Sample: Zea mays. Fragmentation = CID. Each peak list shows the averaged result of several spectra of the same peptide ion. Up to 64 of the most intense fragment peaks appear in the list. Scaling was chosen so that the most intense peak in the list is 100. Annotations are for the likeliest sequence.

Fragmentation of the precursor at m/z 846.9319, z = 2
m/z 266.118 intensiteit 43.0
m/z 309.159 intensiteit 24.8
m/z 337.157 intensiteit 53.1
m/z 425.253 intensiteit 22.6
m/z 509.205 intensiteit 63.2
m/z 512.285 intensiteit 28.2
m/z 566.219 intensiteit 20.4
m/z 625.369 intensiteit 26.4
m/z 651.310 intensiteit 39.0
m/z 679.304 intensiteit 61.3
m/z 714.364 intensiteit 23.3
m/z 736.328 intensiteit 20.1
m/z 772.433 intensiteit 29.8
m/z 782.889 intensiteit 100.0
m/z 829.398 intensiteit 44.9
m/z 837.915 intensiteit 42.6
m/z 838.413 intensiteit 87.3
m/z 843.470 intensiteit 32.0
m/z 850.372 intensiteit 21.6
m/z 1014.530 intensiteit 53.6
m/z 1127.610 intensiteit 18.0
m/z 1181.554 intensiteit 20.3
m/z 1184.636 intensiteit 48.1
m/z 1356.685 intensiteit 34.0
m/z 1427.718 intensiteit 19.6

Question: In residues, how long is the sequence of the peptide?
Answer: It contains 17 residues.

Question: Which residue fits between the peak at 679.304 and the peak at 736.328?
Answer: With a residue mass of 57.021, glycine (G) matches the gap of 57.024.

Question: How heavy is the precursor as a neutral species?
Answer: Take the m/z, subtract 1.00728, multiply what remains by 2, and you get 1691.849 Da.

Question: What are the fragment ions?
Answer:
425.253 → y3+
512.285 → y4+
625.369 → y5+
772.433 → y6+
843.470 → y7+
1014.530 → y9+
1127.610 → y10+
1184.636 → y11+
1356.685 → y13+
1427.718 → y14+
714.364 → y14++
782.889 → y15++
266.118 → b3+
337.157 → b4+
509.205 → b6+
566.219 → b7+
679.304 → b8+
736.328 → b9+
850.372 → b10+
1181.554 → b13+
309.159 → a4+
651.310 → a8+
837.915 → p-H2O++
838.413 → p-NH3++

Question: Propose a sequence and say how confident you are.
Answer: GAHAGDGLGNAFLSHIR, high, 99%

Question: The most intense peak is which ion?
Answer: m/z 782.889 is y15++: the last 15 residues (HAGDGLGNAFLSHIR), charge 2+.